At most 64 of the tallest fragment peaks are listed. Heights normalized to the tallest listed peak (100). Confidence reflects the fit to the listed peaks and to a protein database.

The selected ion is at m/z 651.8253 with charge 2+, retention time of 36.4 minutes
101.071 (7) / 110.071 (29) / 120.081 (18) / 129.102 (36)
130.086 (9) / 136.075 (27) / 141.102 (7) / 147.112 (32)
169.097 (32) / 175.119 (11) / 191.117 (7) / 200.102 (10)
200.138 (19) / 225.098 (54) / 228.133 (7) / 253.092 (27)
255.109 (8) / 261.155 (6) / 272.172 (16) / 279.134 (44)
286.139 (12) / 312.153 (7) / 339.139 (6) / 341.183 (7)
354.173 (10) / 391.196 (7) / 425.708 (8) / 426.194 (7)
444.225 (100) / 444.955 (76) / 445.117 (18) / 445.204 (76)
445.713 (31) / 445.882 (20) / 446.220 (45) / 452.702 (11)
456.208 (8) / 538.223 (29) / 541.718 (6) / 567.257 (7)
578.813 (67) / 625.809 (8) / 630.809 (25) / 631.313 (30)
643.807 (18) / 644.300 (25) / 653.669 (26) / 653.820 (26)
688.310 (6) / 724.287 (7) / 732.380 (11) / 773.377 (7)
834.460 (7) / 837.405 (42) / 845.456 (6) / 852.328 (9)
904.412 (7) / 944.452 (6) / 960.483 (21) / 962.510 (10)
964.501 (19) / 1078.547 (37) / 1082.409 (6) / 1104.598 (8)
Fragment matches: 101.07 imm Q, 110.07 imm H, 120.08 imm F, 129.10 y1-H2O, 130.09 y1-NH3, 147.11 y1, 225.10 b2, 261.16 y2, 339.14 b3, 964.50 y8, 1078.55 y9
Leading candidate: SHNFQLESVNK (0.50)
Measured neutral mass: 1301.636 Da

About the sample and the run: organism=Homo sapiens. Tracheal aspirate supernatants and plasma reduced with DTT, alkylated with iodoacetamide, trypsin digested; label-free nanoUPLC (NanoAcquity) MS/MS on Q Exactive Plus; Protein Prospector quantitation. Sample conditions: material: tracheal aspirate; clinical group: intubated premature infant with lung injury. Proteolytic enzyme: trypsin. These are HCD spectra.